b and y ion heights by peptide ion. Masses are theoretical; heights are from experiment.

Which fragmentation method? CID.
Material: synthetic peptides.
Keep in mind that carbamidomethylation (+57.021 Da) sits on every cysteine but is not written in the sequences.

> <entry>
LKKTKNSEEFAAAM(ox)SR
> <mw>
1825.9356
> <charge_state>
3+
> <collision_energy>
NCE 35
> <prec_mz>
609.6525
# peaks
175.119; 0.1 y1
205.097; 0.2 y3^2
240.615; 0.3 y4^2
242.186; 7.6 b2
262.151; 2.8 y2
276.134; 0.6 y5^2
311.652; 0.8 y6^2
357.237; 0.7 b6^2
370.281; 1.8 b3
385.187; 2.8 y7^2
400.753; 1.4 b7^2
409.186; 7.5 y3
449.708; 0.5 y8^2
465.274; 9.9 b8^2
471.329; 1.9 b4
480.223; 26.6 y4
514.229; 0.2 y9^2
529.796; 23.3 b9^2
551.261; 55.1 y5
557.745; 0.8 y10^2
599.424; 2.6 b5
603.330; 17.3 b10^2
622.298; 34.8 y6
638.848; 40.4 b11^2
674.367; 37.7 b12^2
678.814; 5.1 y12^2
709.886; 11.2 b13^2
713.467; 0.9 b6
729.338; 21.5 y13^2
769.366; 24.8 y7
783.403; 4.4 b14^2
793.386; 100.0 y14^2
800.499; 1.4 b7
826.919; 1.8 b15^2
857.433; 1.6 y15^2
898.409; 9.3 y8
929.541; 3.0 b8
1027.451; 0.8 y9
1058.584; 3.9 b9
1114.483; 1.3 y10
1205.652; 0.9 b10
1228.526; 0.9 y11
1276.690; 0.6 b11
1347.727; 0.1 b12
1457.669; 0.1 y13

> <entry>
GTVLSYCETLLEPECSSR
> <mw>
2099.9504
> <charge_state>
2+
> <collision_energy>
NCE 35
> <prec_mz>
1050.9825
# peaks
349.183; 0.6 y3
371.229; 0.2 b4
458.261; 0.7 b5
509.214; 4.1 y4
596.287; 0.3 y10^2
621.324; 0.9 b6
638.256; 0.8 y5
660.809; 0.1 y11^2
735.309; 100.0 y6
781.355; 0.6 b7
822.356; 0.6 y13^2
864.352; 55.3 y7
910.398; 3.4 b8
922.414; 2.4 y15^2
971.948; 0.9 y16^2
977.436; 27.0 y8
1011.445; 3.0 b9
1022.472; 1.2 y17^2
1090.520; 8.3 y9
1124.529; 6.5 b10
1191.567; 9.1 y10
1237.613; 9.7 b11
1320.610; 3.9 y11
1366.656; 22.2 b12
1463.709; 0.5 b13
1480.641; 5.9 y12
1592.751; 0.9 b14
1643.704; 3.0 y13
1730.736; 3.1 y14
1752.782; 0.7 b15
1839.814; 0.4 b16
1843.820; 0.1 y15
1926.846; 0.4 b17

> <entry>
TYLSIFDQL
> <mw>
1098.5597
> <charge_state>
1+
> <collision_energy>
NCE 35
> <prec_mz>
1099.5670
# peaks
375.187; 3.6 y3
378.202; 4.9 b3
465.234; 7.3 b4
522.256; 36.8 y4
578.318; 17.7 b5
635.340; 19.7 y5
722.372; 26.7 y6
725.387; 21.5 b6
835.456; 34.4 y7
840.414; 62.5 b7
968.472; 100.0 b8
998.519; 0.5 y8

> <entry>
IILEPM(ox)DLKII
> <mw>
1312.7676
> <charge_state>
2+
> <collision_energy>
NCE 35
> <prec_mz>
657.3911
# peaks
227.175; 20.0 b2
245.186; 14.0 y2
301.200; 0.1 y5^2
340.259; 14.5 b3
373.281; 20.4 y3
423.244; 39.0 y7^2
469.302; 31.9 b4
486.365; 7.2 y4
535.302; 16.9 b9^2
544.307; 34.0 y9^2
566.355; 1.1 b5
591.844; 44.0 b10^2
600.849; 22.1 y10^2
601.392; 22.1 y5
713.390; 2.8 b6
748.427; 1.4 y6
828.417; 8.5 b7
845.480; 100.0 y7
941.501; 29.0 b8
974.523; 23.2 y8
1069.596; 34.1 b9
1087.607; 46.4 y9
1182.680; 3.9 b10
1200.691; 1.0 y10

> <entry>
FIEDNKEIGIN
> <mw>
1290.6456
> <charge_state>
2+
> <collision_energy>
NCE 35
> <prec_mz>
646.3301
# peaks
246.145; 2.6 y2
261.160; 18.0 b2
303.166; 9.4 y3
337.198; 0.3 y6^2
390.202; 12.7 b3
394.219; 0.4 y7^2
416.250; 7.2 y4
495.251; 1.7 b8^2
505.229; 5.2 b4
516.254; 4.2 y9^2
523.761; 25.0 b9^2
545.293; 3.2 y5
580.303; 100.0 b10^2
619.272; 20.6 b5
673.388; 7.2 y6
747.367; 2.9 b6
787.431; 6.6 y7
876.410; 16.3 b7
902.458; 12.9 y8
989.494; 63.5 b8
1031.500; 52.1 y9
1046.515; 47.9 b9
1144.584; 0.5 y10
1159.599; 19.0 b10

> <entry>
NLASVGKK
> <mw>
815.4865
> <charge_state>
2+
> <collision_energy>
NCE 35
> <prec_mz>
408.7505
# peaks
147.113; 4.1 y1
216.152; 0.2 y4^2
228.134; 27.7 b2
275.208; 1.0 y2
295.187; 1.9 y6^2
299.171; 9.9 b3
332.229; 4.8 y3
335.698; 0.7 b7^2
351.729; 8.0 y7^2
386.203; 14.3 b4
431.298; 3.6 y4
485.272; 13.5 b5
518.330; 24.5 y5
542.293; 0.8 b6
589.367; 100.0 y6
670.388; 2.0 b7
702.451; 1.8 y7

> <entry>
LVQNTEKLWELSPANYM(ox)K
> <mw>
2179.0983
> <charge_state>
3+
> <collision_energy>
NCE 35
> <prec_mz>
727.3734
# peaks
213.160; 0.8 b2
229.109; 0.1 y3^2
286.131; 0.2 y4^2
294.148; 1.8 y2
341.218; 2.8 b3
370.176; 15.1 y6^2
407.227; 0.1 b7^2
413.692; 5.6 y7^2
455.261; 2.1 b4
457.212; 3.4 y3
463.769; 0.4 b8^2
470.234; 4.6 y8^2
534.755; 2.7 y9^2
556.809; 11.7 b9^2
571.254; 6.5 y4
621.330; 35.4 b10^2
627.795; 3.5 y10^2
642.292; 5.8 y5
677.872; 46.0 b11^2
684.337; 1.9 y11^2
685.352; 6.0 b6
721.388; 2.6 b12^2
739.344; 100.0 y6
748.384; 1.8 y12^2
769.914; 1.0 b13^2
805.433; 2.3 b14^2
813.446; 7.7 b7
826.376; 47.6 y7
862.454; 3.3 b15^2
863.429; 4.6 y14^2
920.451; 9.6 y15^2
926.531; 8.9 b8
939.460; 18.7 y8
943.986; 5.7 b16^2
984.480; 19.5 y16^2
1034.014; 1.0 y17^2
1068.503; 8.3 y9
1112.610; 7.7 b9
1241.652; 7.3 b10
1254.582; 0.5 y10
1354.737; 3.2 b11
1441.769; 4.1 b12

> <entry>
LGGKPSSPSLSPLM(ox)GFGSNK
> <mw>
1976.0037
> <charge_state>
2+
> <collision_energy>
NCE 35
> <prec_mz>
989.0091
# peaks
348.188; 1.2 y3
356.229; 16.5 b4
405.209; 12.3 y4
453.282; 2.7 b5
506.277; 2.9 b11^2
527.255; 10.2 y10^2
540.314; 13.6 b6
552.278; 7.1 y5
583.797; 7.7 y11^2
609.299; 43.5 y6
611.346; 9.3 b13^2
627.313; 58.8 y12^2
627.346; 58.8 b7
713.374; 9.3 b15^2
724.399; 6.9 b8
756.334; 24.5 y7
811.398; 51.4 y16^2
811.431; 51.4 b9
815.419; 14.4 b17^2
858.935; 18.5 b18^2
869.419; 21.9 y8
875.446; 37.3 y17^2
903.956; 42.8 y18^2
915.956; 10.2 b19^2
924.515; 54.8 b10
932.467; 34.4 y19^2
966.471; 79.8 y9
1011.547; 48.7 b11
1053.503; 44.9 y10
1108.600; 9.2 b12
1166.587; 12.2 y11
1221.684; 17.9 b13
1253.620; 13.9 y12
1350.672; 91.3 y13
1368.719; 12.3 b14
1425.741; 4.0 b15
1437.704; 20.8 y14
1524.736; 8.8 y15
1572.809; 16.7 b16
1621.789; 100.0 y16
1629.830; 10.2 b17
1716.863; 1.5 b18
1830.906; 0.4 b19

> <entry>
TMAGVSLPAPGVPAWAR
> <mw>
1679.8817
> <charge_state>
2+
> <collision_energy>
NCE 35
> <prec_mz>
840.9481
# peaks
246.156; 0.6 y2
304.133; 0.7 b3
361.154; 0.9 b4
427.238; 0.9 y8^2
432.235; 2.1 y3
460.222; 2.2 b5
503.272; 0.5 y4
511.283; 2.6 y10^2
547.254; 1.7 b6
600.325; 17.3 y5
611.341; 2.6 y12^2
660.339; 15.0 b7
689.385; 2.5 y14^2
699.394; 1.6 y6
724.904; 4.2 y15^2
756.415; 2.1 y7
757.391; 1.1 b8
790.424; 1.4 y16^2
828.428; 4.8 b9
853.468; 18.6 y8
924.505; 1.8 y9
925.481; 2.7 b10
982.503; 1.2 b11
1021.558; 100.0 y10
1081.571; 10.9 b12
1134.642; 5.2 y11
1178.624; 0.8 b13
1221.674; 13.2 y12
1249.661; 1.1 b14
1320.742; 1.2 y13
1377.764; 1.3 y14
1435.740; 1.6 b15
1448.801; 0.9 y15
1506.777; 2.0 b16
1579.841; 0.1 y16

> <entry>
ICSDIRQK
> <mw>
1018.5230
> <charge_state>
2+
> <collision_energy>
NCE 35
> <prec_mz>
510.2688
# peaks
147.113; 1.9 y1
272.682; 1.0 y4^2
274.122; 18.5 b2
275.171; 6.7 y2
330.195; 3.6 y5^2
361.154; 4.4 b3
373.711; 9.9 y6^2
431.272; 31.6 y3
437.216; 13.9 b7^2
453.727; 100.0 y7^2
476.181; 21.0 b4
544.357; 46.0 y4
589.265; 8.8 b5
659.383; 18.9 y5
745.366; 9.1 b6
746.416; 67.8 y6
873.425; 15.6 b7
906.446; 8.2 y7

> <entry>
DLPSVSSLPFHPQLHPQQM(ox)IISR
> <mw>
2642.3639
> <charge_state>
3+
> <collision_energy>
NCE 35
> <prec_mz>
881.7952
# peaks
262.151; 0.5 y2
318.181; 0.3 y5^2
326.171; 0.6 b3
375.235; 0.8 y3
382.210; 1.3 y6^2
413.203; 0.8 b4
446.239; 1.1 y7^2
488.319; 1.5 y4
494.766; 6.0 y8^2
512.271; 1.2 b5
563.295; 1.2 y9^2
590.803; 1.7 b11^2
599.304; 2.9 b6
619.837; 0.7 y10^2
635.354; 0.8 y5
639.330; 0.9 b12^2
683.867; 1.0 y11^2
686.336; 2.9 b7
703.359; 2.6 b13^2
732.393; 11.3 y12^2
759.901; 1.0 b14^2
763.413; 6.3 y6
799.420; 14.9 b8
828.431; 8.4 b15^2
874.457; 0.6 y14^2
891.472; 5.1 y7
922.983; 100.0 y15^2
979.525; 14.0 y16^2
988.524; 6.1 y8
1005.016; 2.4 b18^2
1023.041; 22.8 y17^2
1043.541; 1.0 b10
1066.557; 56.9 y18^2
1078.533; 1.2 b19^2
1116.091; 7.3 y19^2
1125.583; 1.2 y9
1135.075; 2.9 b20^2
1159.607; 11.7 y20^2
1180.600; 2.3 b11
1191.617; 2.1 b21^2
1208.134; 22.3 y21^2
1235.133; 3.4 b22^2
1277.652; 0.9 b12
1366.726; 1.1 y11
1405.711; 0.6 b13
1463.779; 1.7 y12
1518.795; 1.4 b14
1600.838; 0.4 y13
1655.854; 0.3 b15